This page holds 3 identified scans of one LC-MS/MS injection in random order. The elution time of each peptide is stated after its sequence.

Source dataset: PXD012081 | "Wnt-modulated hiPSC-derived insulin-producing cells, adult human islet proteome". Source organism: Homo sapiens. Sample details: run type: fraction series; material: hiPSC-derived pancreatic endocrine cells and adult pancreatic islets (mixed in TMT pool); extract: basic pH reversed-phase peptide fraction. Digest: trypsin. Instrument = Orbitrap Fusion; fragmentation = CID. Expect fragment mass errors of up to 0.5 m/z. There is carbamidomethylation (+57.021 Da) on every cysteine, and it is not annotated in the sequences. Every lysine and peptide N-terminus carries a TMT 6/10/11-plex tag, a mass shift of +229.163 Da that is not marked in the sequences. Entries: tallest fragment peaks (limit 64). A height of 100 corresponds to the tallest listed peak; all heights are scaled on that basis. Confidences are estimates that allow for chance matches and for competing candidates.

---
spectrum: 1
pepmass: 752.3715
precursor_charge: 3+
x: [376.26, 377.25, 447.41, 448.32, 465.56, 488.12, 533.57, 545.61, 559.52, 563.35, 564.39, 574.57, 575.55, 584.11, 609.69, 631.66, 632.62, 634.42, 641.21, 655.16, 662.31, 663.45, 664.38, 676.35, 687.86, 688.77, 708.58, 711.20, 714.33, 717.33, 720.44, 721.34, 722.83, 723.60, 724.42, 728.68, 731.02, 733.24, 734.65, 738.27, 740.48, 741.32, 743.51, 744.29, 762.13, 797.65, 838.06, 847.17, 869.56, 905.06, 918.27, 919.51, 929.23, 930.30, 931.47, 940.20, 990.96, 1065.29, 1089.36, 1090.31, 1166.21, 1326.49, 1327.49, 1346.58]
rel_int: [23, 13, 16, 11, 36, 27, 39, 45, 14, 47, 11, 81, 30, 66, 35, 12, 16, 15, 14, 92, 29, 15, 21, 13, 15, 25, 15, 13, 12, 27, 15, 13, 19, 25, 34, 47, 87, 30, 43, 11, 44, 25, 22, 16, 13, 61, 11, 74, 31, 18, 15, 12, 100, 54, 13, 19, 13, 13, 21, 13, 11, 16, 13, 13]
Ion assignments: y5 at 563.35, y6 +V at 662.31, y7 +A at 733.24, y9 +PV at 929.23, y9++ at 465.56, y10 +C at 1089.36, y10++ at 545.61, b7 at 918.27, b9++ +FT at 584.11, b10 +C at 1326.49, b12++ +PV at 762.13, b13++ +A at 797.65, b14++ +V at 847.17, b16++ +DA at 940.20, b17++ +T at 990.96, b14-H2O++ at 838.06, b6-H2O or y13-H2O++ at 740.48, y5 isotope at 564.39, y6 isotope at 663.45, y9 isotope at 930.30, y10 isotope at 1090.31, b10 isotope at 1327.49
Putative IDs:
* VSSAPSCFTCPVAVDATTR - 0.99
Retention time: 107.9 min

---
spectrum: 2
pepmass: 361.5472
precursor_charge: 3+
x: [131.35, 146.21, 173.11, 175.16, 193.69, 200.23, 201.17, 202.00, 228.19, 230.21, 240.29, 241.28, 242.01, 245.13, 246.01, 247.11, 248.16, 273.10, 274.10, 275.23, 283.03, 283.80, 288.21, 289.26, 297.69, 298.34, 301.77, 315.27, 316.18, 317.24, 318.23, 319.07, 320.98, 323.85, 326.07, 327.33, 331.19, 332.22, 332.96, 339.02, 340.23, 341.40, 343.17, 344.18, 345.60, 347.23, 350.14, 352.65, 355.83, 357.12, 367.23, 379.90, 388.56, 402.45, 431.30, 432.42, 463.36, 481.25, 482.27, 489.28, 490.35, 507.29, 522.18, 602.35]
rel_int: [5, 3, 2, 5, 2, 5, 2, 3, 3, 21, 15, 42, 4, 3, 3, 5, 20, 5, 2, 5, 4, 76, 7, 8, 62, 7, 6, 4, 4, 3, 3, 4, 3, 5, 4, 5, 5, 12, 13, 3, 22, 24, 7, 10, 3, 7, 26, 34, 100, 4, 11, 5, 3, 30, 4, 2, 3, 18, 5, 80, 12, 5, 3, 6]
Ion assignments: y1 +R at 175.16, y2 +N at 289.26, y4 +SL at 489.28, y5 +L at 602.35, b1 +H at 367.23, b2 +N at 481.25, b2++ at 241.28, b3++ +L at 297.69, b4++ +S at 341.40, b4-H2O++ at 332.22, precursor-H2O+++ at 355.83, b2 isotope at 482.27, y4 isotope at 490.35
Putative IDs:
* HNLSLNR - 0.99
Retention time: 20.5 min

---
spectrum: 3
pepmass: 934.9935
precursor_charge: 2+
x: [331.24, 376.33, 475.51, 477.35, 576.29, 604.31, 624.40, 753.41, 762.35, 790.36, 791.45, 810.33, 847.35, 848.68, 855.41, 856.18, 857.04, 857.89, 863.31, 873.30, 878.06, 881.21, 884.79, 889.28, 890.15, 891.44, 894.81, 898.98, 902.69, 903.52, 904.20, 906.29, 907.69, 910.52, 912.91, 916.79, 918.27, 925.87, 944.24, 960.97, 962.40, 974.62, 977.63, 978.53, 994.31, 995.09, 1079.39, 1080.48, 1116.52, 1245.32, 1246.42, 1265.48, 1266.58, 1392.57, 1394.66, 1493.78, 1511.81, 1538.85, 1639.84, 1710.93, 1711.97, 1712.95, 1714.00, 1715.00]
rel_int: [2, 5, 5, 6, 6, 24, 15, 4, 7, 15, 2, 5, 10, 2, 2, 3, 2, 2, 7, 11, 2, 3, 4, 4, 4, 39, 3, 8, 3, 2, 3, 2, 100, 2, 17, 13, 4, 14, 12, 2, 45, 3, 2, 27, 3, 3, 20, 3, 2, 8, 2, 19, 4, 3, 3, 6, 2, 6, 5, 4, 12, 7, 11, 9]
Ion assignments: y1 +K at 376.33, y2 +T at 477.35, y3 +F at 624.40, y4 +E at 753.41, y5 +G at 810.33, y6 +P at 907.69, y7 +A at 978.53, y8 +T at 1079.39, y9 +W at 1265.48, y10 +E at 1394.66, y12 +GS at 1538.85, b1 +T at 331.24, b4 +GSE at 604.31, b5 +W at 790.36, b6 +T at 891.44, b7 +A at 962.40, b9 +PG at 1116.52, b10 +E at 1245.32, b11 +F at 1392.57, b12 +T at 1493.78, b6-H2O at 873.30, a4 at 576.29, a5 at 762.35, precursor-H2O++ at 925.87, b5 isotope at 791.45, y8 isotope at 1080.48, b10 isotope at 1246.42, y9 isotope at 1266.58
Putative IDs:
* TGSEWTAPGEFTK - 0.99
Retention time: 103.5 min